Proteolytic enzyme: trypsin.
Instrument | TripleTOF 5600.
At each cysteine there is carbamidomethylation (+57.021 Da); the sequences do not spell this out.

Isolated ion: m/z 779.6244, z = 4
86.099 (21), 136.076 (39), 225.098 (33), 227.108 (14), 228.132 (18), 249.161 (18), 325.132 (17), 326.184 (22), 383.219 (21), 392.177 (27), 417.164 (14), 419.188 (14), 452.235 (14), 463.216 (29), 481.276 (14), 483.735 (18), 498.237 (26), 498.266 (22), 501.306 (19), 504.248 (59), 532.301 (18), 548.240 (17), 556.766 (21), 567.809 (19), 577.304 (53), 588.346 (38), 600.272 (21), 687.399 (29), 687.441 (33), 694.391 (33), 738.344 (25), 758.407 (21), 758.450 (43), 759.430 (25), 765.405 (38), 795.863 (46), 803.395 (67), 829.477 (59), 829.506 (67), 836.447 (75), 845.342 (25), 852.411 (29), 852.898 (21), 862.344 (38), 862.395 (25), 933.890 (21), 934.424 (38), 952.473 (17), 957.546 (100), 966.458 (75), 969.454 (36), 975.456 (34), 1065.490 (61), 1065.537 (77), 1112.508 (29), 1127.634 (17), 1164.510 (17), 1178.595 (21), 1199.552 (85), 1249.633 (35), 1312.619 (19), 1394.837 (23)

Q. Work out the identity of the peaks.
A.
m/z 504.25: y4
m/z 975.46: y8
m/z 1112.51: y9 +H
m/z 556.77: y9 2+
m/z 1199.55: y10 +S
m/z 600.27: y10 2+
m/z 1312.62: y11 +L
m/z 738.34: y12 2+ +Y
m/z 795.86: y13 2+ +D
m/z 852.41: y14 2+ +I
m/z 969.45: y16 2+ +AY
m/z 577.30: b5
m/z 803.40: b7 +PE
m/z 966.46: b8 +Y
m/z 483.74: b8 2+
m/z 1065.54: b9 +V
m/z 1178.60: b10 +L
m/z 1249.63: b11 +A
m/z 845.34: y7-NH3
m/z 548.24: y9-NH3 2+
m/z 225.10: internal SH
m/z 228.13: internal LN
m/z 463.22: internal AYID
m/z 86.10: Imm-L/I
m/z 136.08: Imm-Y

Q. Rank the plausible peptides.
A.
  KYGDIPEYVLAYIDYLSHLNEDNNTR, near certain, 99%

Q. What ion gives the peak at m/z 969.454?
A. The peak at m/z 969.454 is the ion y16 2+, which here means the last 16 residues (AYIDYLSHLNEDNNTR), charge 2+.

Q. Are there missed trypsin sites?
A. Yes, 1; the enzyme did not cut after K1.